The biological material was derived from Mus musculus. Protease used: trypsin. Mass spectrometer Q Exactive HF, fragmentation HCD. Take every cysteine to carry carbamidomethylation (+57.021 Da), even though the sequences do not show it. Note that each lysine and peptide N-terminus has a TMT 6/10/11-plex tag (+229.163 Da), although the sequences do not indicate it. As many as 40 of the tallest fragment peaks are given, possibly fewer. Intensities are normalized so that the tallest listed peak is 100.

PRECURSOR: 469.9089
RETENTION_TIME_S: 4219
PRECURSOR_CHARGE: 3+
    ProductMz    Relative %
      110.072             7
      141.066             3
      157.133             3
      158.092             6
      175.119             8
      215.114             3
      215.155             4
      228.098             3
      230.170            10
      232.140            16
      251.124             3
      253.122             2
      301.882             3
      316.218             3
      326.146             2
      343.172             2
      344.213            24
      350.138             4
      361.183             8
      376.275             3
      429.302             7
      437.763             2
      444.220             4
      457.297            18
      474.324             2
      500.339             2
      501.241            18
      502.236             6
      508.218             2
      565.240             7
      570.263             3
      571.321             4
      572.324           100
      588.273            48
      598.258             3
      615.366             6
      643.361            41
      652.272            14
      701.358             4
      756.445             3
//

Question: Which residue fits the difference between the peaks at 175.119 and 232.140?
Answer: The gap is 57.021, which matches glycine (G), residue mass 57.021.

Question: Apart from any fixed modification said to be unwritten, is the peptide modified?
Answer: Yes. Modification entry: oxidation on M8.

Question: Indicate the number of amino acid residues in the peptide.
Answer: Number of residues: 11.

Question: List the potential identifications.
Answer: NIDALSGM[Oxidation]EGR
P(correct): 99%

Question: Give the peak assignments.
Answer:
572.324	b3
588.273	y6-64
643.361	b4
344.213	b1
457.297	b2
501.241	y5-64
232.140	y2
652.272	y6
230.170	tag ion
361.183	y3
175.119	y1
429.302	a2
565.240	y5
615.366	a4
158.092	y1-17
444.220	y4-64
701.358	y7-64
316.218	a1
756.445	b5
215.114	y2-17
343.172	y3-18
508.218	y4

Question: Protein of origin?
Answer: Troponin I, cardiac muscle (Tnni3, P48787), residues 195 to 205.

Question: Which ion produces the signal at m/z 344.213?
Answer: m/z 344.213 corresponds to b1, i.e. the first residue (N), charge 1+.